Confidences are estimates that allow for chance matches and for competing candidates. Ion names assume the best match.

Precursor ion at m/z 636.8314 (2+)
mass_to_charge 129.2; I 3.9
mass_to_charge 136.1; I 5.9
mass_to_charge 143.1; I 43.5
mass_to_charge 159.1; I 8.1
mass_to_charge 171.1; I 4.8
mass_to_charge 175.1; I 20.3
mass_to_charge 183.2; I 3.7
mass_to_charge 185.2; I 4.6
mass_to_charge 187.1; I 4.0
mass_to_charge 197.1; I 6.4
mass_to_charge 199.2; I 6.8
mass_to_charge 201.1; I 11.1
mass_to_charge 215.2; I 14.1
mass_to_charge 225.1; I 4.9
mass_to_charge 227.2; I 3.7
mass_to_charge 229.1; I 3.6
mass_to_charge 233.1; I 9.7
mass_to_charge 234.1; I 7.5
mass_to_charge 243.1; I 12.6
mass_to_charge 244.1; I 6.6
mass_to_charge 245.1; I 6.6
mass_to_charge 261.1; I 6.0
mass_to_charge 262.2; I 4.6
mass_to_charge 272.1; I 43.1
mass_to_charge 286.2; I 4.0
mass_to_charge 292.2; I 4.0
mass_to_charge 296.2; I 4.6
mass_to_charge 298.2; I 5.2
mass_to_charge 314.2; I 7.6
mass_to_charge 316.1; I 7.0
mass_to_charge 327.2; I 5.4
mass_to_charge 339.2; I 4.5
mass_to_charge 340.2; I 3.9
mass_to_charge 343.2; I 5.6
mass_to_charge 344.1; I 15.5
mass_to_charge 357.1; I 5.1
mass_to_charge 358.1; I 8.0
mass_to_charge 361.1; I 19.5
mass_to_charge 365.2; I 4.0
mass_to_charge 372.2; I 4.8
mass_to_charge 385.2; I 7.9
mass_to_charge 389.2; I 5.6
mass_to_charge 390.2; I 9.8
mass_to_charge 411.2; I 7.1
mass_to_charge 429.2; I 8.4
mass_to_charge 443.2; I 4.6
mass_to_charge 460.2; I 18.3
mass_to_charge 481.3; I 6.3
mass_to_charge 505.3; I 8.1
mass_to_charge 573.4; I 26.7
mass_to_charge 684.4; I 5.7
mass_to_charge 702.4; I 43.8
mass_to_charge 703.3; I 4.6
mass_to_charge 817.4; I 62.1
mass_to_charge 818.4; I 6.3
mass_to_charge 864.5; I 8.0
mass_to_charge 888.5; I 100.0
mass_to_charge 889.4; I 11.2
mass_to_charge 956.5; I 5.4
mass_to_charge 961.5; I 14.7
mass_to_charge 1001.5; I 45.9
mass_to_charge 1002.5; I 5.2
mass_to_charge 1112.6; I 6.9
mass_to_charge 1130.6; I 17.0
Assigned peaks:
y1 175.1
y2 361.1
y9 1130.6
b2 143.1
b3 244.1
b6 573.4
b7 702.4
y2-H2O 343.2
y2-NH3 344.1
y9-H2O 1112.6
b3-NH3 227.2
b4-H2O 327.2
b7-H2O 684.4
imm(W) 159.1
b7 13C 703.3
Peptide: AATTLDEPIWR
Confidence: very low
Alternative assignments: C[+57.0215]EVTVLDALPR [very low]
Neutral mass: 1271.648 Da

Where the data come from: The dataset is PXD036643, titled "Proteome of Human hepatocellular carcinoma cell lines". The origin of the sample is Homo sapiens. Protease for the digest: trypsin. Spectra from Q Exactive HF, fragmentation method HCD. Fragment m/z values are accurate only to about 0.5.